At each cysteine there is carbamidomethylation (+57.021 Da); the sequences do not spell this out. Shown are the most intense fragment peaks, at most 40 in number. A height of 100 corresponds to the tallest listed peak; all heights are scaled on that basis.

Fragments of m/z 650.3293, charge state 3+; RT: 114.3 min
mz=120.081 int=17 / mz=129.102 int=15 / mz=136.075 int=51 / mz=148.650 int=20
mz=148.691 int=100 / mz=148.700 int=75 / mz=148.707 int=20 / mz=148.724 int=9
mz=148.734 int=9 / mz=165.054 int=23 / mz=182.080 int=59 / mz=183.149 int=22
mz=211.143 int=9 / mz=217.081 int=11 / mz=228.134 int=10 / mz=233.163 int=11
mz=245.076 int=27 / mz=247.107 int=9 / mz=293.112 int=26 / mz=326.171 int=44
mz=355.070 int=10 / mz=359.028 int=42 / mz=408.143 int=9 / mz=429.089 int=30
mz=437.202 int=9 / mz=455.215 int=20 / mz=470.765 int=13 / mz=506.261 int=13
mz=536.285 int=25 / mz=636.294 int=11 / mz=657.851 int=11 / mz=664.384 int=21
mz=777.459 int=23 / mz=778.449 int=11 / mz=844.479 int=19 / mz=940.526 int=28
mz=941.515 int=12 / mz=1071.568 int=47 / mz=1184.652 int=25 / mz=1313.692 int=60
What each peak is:
1313.692 b11
182.080 y1
136.075 immonium Y
1071.568 b9
326.171 internal PID
940.526 b8
293.112 y2-H2O
1184.652 b10
536.285 b9 2+
777.459 b7
664.384 b6
455.215 internal EPID
470.765 b8 2+
636.294 y5
408.143 y3-H2O
Candidate peptides:
  KHGLEVIYMIEPIDEY	90%
Share of listed intensity explained: 46%; Observed mass: 1947.966 Da; Order not shown by the fragments: K1-V6, P12-E15

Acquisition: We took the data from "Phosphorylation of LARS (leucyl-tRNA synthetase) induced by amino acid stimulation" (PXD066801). Species of origin: Homo sapiens. Conditions of this sample: strain: HEK293T; material: cells; genotype: overexpression of FLAG-tagged LARS; extract: anti-FLAG affinity purification, in-gel digest of LARS band. Digest: trypsin. Instrument for these spectra: Orbitrap Eclipse.